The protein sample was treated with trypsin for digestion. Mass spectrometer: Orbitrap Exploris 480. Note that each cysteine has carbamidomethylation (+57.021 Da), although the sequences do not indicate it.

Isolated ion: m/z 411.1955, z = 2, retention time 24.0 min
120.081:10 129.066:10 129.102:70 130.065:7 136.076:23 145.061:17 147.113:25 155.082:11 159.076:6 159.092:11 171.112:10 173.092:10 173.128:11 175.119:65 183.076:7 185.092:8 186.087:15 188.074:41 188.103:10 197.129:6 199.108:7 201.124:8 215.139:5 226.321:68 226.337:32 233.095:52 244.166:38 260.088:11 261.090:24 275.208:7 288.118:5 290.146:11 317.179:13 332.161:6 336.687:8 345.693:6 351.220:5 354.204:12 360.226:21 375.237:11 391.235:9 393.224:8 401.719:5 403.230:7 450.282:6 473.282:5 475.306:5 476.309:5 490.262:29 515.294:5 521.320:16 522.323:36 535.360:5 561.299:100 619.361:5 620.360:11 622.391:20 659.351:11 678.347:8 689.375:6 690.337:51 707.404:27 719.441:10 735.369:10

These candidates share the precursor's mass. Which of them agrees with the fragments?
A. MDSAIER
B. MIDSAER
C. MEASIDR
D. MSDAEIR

C; MEASIDR. For the b and y ions, the match counts are 2 for A, 2 for B, 7 for C and 2 for D.

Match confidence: confident, 99%
Assigned peaks:
y1 +R	175.119
y2 +D	290.146
y3 +I	403.230
y4 +S	490.262
y5 +A	561.299
y6 +E	690.337
b2 +ME	261.090
a2	233.095
int(EAS)	288.118